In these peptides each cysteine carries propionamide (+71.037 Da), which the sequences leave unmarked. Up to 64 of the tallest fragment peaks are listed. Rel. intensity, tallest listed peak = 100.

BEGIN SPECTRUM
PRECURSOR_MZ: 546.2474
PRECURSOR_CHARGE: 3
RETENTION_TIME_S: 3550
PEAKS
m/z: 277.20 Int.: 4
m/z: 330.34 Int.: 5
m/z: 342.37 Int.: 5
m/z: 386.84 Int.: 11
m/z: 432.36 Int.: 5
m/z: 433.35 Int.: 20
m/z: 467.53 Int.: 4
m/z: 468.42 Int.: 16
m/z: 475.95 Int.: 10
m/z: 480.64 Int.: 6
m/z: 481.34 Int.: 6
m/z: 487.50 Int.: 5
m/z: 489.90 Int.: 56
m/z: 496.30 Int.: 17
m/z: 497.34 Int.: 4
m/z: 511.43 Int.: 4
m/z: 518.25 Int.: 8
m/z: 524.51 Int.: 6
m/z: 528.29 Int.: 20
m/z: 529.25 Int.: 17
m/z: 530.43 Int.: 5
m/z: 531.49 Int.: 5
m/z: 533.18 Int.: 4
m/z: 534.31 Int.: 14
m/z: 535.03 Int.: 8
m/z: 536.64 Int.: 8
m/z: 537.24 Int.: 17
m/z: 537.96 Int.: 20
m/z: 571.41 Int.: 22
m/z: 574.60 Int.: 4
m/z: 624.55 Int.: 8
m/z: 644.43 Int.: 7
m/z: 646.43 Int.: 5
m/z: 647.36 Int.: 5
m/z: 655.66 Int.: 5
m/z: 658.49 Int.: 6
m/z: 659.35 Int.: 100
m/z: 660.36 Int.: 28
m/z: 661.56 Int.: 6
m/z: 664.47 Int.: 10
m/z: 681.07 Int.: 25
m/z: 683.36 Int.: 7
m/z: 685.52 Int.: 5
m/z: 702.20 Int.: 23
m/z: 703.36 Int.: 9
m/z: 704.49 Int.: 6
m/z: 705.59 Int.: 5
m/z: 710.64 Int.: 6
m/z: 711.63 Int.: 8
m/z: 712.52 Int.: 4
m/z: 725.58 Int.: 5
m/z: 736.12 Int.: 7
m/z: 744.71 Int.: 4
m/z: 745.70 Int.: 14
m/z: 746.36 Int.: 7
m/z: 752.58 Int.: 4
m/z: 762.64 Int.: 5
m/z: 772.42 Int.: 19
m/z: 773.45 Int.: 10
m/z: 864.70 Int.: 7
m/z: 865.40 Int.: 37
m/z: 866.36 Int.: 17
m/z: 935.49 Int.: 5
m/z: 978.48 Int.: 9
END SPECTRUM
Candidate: NHYASEYIYN(deam)AYK
Confidence: high, 95%
PTMs: deamidation on N10; Chemical formula: C76H101N17O24; Calculated monoisotopic mass: 1635.7205 Da; Precursor error: -0.1 ppm; Explained intensity: 56%; Cleavages seen: 6 of 12; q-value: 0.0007; Source protein: Aldehyde-alcohol dehydrogenase (adhE1, Q184F6); Residues: 74-86; Stretches of unproven order: N1-E6, N10-A11
Identified fragments: 386.84 y6++; 433.35 b7++; 468.42 y7++; 489.90 b8++; 496.30 y4; 497.34 y4 13C; 571.41 b9++; 659.35 y5; 660.36 y5 13C; 664.47 b11++; 702.20 b6; 703.36 b6 13C; 745.70 b12++; 772.42 y6; 773.45 y6 13C; 865.40 b7; 866.36 b7 13C; 935.49 y7; 978.48 b8

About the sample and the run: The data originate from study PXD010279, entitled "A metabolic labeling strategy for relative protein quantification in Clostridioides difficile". The sample originates from Clostridioides difficile 630. Sample conditions: strain: 630Δerm; material: cells; extract: cytosolic protein fraction; medium: brain heart infusion (BHI) complex medium; time: late exponential phase; internal standard: 15N-labelled cells grown on 15N-CDCM. Digestion was done with trypsin. Setup: LTQ Orbitrap Velos, CID. Fragment m/z values are accurate only to about 0.5.